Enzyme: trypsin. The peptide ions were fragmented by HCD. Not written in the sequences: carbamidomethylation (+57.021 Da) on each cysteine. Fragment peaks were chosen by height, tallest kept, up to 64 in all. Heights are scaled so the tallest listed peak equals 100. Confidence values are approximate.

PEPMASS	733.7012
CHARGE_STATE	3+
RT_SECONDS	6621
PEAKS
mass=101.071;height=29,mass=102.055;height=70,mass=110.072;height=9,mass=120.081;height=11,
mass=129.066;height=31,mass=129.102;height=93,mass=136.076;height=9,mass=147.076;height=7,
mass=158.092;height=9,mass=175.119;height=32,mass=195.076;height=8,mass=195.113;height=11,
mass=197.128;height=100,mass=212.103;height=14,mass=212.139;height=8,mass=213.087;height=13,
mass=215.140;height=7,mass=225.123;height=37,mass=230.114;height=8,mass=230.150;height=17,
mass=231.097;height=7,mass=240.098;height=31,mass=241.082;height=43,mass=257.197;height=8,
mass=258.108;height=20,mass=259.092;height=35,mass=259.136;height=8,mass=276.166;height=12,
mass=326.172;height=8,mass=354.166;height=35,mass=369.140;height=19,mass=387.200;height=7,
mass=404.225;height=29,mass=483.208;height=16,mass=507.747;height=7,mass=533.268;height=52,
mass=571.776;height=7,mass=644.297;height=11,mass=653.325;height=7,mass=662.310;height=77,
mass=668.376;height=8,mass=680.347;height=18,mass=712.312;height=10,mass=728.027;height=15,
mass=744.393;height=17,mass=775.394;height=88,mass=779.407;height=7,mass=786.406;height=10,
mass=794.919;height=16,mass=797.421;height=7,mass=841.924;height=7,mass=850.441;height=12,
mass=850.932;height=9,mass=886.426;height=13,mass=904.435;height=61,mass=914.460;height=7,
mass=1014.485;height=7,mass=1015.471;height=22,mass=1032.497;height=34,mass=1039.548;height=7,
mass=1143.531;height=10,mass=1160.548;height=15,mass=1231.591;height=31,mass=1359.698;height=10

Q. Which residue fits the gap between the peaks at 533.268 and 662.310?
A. Taking the difference yields 129.042, in agreement with glutamate (E), residue mass 129.043.

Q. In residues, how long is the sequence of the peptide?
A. Its length is 18 residues.

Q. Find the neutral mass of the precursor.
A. The value is 2198.082 Da, the product of (m/z − 1.00728) and 3.

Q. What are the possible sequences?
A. (pyro)-QIEEQTKKAQQELEEQTR (0.99)

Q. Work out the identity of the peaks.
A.
mz,ion
175.119,y1
276.166,y2
404.225,y3
533.268,y4
662.310,y5
775.394,y6
904.435,y7
1032.497,y8
1160.548,y9
1231.591,y10
1359.698,y11
680.347,y11++
744.393,y12++
794.919,y13++
225.123,b2
354.166,b3
483.208,b4
712.312,b6
1039.548,b9
158.092,y1-NH3
387.200,y3-NH3
644.297,y5-H2O
886.426,y7-H2O
1014.485,y8-H2O
1015.471,y8-NH3
507.747,y8-H2O++
1143.531,y9-NH3
571.776,y9-H2O++
786.406,y13-NH3++
850.441,y14-NH3++
914.460,y15-H2O++
197.128,a2
326.172,a3
728.027,p-NH3+++
212.103,internal-QT-H2O
212.139,internal-TK-H2O
230.114,internal-QT
230.150,internal-TK
231.097,internal-EE-CO
240.098,internal-EQ-H2O
241.082,internal-EE-H2O
257.197,internal-KK
258.108,internal-EQ
259.092,internal-EE
101.071,Q immonium
102.055,E immonium

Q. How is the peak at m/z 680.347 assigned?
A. m/z 680.347 is due to y11++, that is, the last 11 residues (KAQQELEEQTR), charge 2+.

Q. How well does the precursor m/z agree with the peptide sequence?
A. Expected m/z 733.7011; deviation +0.1 ppm.